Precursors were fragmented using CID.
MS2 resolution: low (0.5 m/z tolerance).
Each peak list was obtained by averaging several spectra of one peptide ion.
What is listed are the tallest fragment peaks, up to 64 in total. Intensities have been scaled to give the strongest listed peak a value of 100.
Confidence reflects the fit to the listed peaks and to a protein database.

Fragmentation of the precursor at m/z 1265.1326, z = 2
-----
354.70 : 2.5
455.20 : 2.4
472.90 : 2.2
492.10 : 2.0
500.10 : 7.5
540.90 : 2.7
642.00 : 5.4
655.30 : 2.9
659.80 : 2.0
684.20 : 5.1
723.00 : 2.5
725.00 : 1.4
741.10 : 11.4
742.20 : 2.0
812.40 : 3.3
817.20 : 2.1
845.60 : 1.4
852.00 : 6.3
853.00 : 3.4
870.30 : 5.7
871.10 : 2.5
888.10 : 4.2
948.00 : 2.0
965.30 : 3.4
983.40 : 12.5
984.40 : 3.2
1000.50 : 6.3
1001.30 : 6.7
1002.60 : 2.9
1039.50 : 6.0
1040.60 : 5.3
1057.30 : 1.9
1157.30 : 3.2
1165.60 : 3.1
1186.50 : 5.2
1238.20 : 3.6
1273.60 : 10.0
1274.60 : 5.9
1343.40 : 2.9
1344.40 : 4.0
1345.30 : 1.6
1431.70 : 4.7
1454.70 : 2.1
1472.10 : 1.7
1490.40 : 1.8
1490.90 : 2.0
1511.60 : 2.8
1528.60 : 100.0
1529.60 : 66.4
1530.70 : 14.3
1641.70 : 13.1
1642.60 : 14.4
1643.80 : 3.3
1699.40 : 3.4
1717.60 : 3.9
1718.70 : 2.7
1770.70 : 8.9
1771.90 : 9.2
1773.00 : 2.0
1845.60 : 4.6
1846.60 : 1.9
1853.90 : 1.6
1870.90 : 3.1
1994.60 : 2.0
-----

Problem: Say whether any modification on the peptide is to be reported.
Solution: No, none.

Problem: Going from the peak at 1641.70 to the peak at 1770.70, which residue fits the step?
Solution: Measured gap 129.00 versus residue mass 129.04: a match to glutamate (E).

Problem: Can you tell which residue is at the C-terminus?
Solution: The residue is arginine (R).

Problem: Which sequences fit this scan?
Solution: SISQEDVELPSASFGGLQALNPNR
Confidence: 99%

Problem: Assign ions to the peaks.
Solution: y4 (500.10), b6-H2O (642.00), y6 (684.20), b7-H2O (741.10), b8-H2O (870.30), b8 (888.10), y9-NH3 (965.30), b9-H2O (983.40), b9 (1001.30), y10 (1039.50), y11 (1186.50), y12 (1273.60), y12 iso1 (1274.60), b13 (1343.40), y13 (1344.40), y13 iso1 (1345.30), y14 (1431.70), y15-NH3 (1511.60), y15 (1528.60), y15 iso1 (1529.60), y16 (1641.70), y16 iso1 (1642.60), b17 (1717.60), b17 iso1 (1718.70), y17 (1770.70), b18 (1845.60), b18 iso1 (1846.60)

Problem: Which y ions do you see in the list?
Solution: y4, y6, y10, y11, y12, y13, y14, y15, y16 and y17.

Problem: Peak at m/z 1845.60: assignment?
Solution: m/z 1845.60 = b18; the first 18 residues (SISQEDVELPSASFGGLQ), charge 1+.